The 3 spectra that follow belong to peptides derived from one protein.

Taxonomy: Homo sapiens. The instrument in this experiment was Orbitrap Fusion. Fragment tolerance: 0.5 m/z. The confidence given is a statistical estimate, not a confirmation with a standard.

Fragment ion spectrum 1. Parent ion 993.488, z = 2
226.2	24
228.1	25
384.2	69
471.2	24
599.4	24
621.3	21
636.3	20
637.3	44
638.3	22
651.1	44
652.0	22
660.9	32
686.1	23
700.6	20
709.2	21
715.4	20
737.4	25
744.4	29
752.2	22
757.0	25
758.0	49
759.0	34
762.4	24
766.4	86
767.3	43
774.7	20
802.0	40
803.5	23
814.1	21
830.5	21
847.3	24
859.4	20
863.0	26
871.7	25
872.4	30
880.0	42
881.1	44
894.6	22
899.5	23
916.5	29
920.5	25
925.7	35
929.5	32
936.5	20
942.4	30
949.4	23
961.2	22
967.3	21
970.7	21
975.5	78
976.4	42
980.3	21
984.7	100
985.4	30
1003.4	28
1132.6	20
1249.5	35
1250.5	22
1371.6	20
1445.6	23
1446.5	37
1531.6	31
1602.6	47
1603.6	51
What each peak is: 226.2 [y2]; 228.1 [b2]; 384.2 [y4]; 471.2 [b4]; 709.2 [a6 or y7-H2O]; 737.4 [b6]; 744.4 [b12^2+]; 802.0 [b13^2+]; 814.1 [y14-H2O^2+]; 830.5 [b14^2+]; 880.0 [y15^2+]; 881.1 [b15^2+]; 916.5 [b16^2+]; 980.3 [b8]; 984.7 [parent-H2O^2+]; 985.4 [parent-NH3^2+]; 1249.5 [y11]; 1250.5 [y11 isotope]; 1371.6 [b11-NH3]; 1602.6 [b13]; 1603.6 [b13 isotope]
Top hit: LNNEEHNELR[Label:13C(6)15N(4)]EVDGTAK[Label:13C(6)15N(2)] (99%)

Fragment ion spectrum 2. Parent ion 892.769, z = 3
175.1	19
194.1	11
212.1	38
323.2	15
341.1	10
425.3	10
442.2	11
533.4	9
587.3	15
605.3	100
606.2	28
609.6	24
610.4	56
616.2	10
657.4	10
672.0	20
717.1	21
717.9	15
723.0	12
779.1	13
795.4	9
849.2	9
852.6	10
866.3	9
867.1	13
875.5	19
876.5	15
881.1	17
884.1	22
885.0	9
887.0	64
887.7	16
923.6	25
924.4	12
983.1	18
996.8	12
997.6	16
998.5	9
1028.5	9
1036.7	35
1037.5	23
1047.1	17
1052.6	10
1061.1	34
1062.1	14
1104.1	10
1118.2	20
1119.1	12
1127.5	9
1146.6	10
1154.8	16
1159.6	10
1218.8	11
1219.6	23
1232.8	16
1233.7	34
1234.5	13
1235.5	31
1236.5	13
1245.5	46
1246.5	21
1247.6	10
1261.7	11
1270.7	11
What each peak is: 194.1 [y2-H2O]; 212.1 [y2]; 323.2 [y3-H2O]; 341.1 [y3]; 425.3 [b7^2+ or y4-NH3]; 442.2 [y4]; 587.3 [b5-H2O]; 605.3 [b5]; 606.2 [b5 isotope]; 616.2 [b15^3+]; 672.0 [b11^2+]; 849.2 [b7]; 887.0 [parent-H2O^3+]; 923.6 [b15^2+]; 1036.7 [y17^2+]; 1061.1 [b17^2+]; 1118.2 [b18^2+]; 1159.6 [b10-NH3 or b19-H2O^2+]; 1219.6 [y10-H2O]; 1261.7 [b21^2+]
Top hit: R[Label:13C(6)15N(4)]VSHDPFAQQR[Label:13C(6)15N(4)]PYENFQNTEGK[Label:13C(6)15N(2)] (99%)

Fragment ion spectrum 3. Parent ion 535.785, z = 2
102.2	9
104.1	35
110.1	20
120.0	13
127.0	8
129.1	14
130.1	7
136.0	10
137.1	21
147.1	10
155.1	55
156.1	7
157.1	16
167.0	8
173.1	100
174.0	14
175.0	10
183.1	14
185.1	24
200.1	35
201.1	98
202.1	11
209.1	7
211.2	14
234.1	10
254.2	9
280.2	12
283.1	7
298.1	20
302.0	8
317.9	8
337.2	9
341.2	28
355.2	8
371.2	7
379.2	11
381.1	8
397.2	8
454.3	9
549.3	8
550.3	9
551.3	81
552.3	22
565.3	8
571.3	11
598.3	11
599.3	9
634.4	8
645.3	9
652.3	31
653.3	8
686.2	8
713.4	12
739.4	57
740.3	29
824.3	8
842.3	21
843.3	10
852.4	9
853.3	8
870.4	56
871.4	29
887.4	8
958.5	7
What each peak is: 104.1 [imm. M]; 137.1 [y1-H2O]; 155.1 [y1]; 173.1 [a2]; 183.1 [b2-H2O]; 201.1 [b2]; 254.2 [y2]; 341.2 [y3]; 454.3 [y4]; 551.3 [y5]; 552.3 [y5 isotope]; 634.4 [y6-H2O]; 652.3 [y6]; 653.3 [y6 isotope]; 739.4 [y7]; 740.3 [y7 isotope]; 870.4 [y8]; 871.4 [y8 isotope]
Top hit: AEMSTPLSVK[Label:13C(6)15N(2)] (99%)

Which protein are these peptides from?
Receptor-interacting serine/threonine-protein kinase 1 (RIPK1, Q13546).

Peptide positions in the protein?
AEMSTPLSVK (106-115), LNNEEHNELREVDGTAK (168-184), RVSHDPFAQQRPYENFQNTEGK (414-435).

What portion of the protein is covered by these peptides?
Coverage 7% (49/671 residues).